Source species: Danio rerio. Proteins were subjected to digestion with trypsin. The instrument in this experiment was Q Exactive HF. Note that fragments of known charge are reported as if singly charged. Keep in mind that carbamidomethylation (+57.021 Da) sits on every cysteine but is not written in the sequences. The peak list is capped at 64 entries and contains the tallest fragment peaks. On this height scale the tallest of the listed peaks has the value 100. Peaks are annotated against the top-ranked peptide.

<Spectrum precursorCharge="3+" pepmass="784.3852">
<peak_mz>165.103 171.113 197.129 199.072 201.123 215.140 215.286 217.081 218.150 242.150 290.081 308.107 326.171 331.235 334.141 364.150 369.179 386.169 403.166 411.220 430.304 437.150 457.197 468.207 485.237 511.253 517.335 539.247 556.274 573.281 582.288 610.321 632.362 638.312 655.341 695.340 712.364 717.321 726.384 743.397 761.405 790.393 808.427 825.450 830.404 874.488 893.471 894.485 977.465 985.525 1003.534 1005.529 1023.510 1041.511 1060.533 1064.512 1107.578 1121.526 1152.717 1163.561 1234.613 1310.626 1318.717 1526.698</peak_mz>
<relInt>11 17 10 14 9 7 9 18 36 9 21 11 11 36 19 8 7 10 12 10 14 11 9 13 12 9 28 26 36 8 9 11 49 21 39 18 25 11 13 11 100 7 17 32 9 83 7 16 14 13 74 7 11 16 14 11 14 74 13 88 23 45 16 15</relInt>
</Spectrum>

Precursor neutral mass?
A neutral mass of 2350.134 Da follows from (m/z − 1.00728) × 3.

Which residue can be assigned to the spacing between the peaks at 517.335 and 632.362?
Difference 115.027, in line with aspartate (D) (residue mass 115.027).

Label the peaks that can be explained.
761.41 -> y7 | 1163.56 -> y10 | 874.49 -> y8 | 1003.53 -> y9 | 632.36 -> y6 | 1310.63 -> y11 | 655.34 -> b7 | 331.24 -> y3 | 556.27 -> b6 | 218.15 -> y2 | 825.45 -> b9 | 517.34 -> y5 | 539.25 -> b6-NH3 | 712.36 -> b8 | 638.31 -> b7-NH3 | 290.08 -> CE internal | 217.08 -> SE internal | 695.34 -> b8-NH3 | 171.11 -> b2 | 808.43 -> b9-NH3 | 1526.70 -> y13 | 430.30 -> y4 | 199.07 -> SE-H2O internal | 985.53 -> y9-H2O | 468.21 -> b5-NH3 | 403.17 -> CEL internal | 485.24 -> b5 | 308.11 -> FC internal | 1023.51 -> b11-H2O | 437.15 -> EFC internal | 743.40 -> y7-H2O | 386.17 -> AAEN internal | 201.12 -> y2-NH3 | 582.29 -> y10²⁺ | 242.15 -> b3 | 364.15 -> SEF internal | 573.28 -> y10-H2O²⁺

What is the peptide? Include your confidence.
VAAENAVGISEFCELEDSVLAK
Match confidence: 0.99